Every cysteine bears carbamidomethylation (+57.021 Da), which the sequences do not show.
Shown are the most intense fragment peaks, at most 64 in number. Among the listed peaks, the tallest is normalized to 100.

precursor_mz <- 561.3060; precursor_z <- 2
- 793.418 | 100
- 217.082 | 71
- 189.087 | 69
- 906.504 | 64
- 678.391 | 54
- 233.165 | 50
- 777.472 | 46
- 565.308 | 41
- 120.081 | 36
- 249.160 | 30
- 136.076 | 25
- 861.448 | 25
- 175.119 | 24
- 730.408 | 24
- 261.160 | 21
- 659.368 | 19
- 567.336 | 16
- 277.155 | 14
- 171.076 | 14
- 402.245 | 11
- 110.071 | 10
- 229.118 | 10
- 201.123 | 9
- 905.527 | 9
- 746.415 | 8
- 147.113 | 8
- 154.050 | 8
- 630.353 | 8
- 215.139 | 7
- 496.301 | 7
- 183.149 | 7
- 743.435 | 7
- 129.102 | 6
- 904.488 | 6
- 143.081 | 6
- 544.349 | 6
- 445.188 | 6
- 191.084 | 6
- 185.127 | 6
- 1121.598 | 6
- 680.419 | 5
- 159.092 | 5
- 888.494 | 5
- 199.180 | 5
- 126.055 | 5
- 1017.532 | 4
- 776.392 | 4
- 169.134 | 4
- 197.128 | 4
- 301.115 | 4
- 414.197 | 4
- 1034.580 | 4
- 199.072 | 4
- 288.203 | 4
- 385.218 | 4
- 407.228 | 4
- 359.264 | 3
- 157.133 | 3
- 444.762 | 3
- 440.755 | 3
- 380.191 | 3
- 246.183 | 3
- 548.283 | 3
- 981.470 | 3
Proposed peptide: SEQPIAALHR, confident, 99%
Modifications: none; Formula: C48H80N16O15; Intensity explained: 27%; Bonds covered: 7 of 9; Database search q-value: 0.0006; Source protein: Serine--tRNA ligase, cytoplasmic (SARS1, Q9GMB8); Position in protein: 272-281; Observed mass: 1120.597 Da; Peptide ends: one end was not made by the enzyme; Residues the ladder does not order: A7-H9
Assigned peaks: 110.071 (immonium H) | 175.119 (y1+) | 189.087 (a2+) | 199.072 (b2-H2O+) | 217.082 (b2+) | 496.301 (y4+) | 567.336 (y5+) | 680.419 (y6+) | 777.472 (y7+) | 905.527 (y8+) | 1034.580 (y9+) | 1121.598 (p+)

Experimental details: The sample is from Bos taurus. Experimental condition: strain: Holstein; material: rumen epithelium. The peptides come from proteins digested with trypsin. MS2 spectra: HCD, acquired on Q Exactive HF.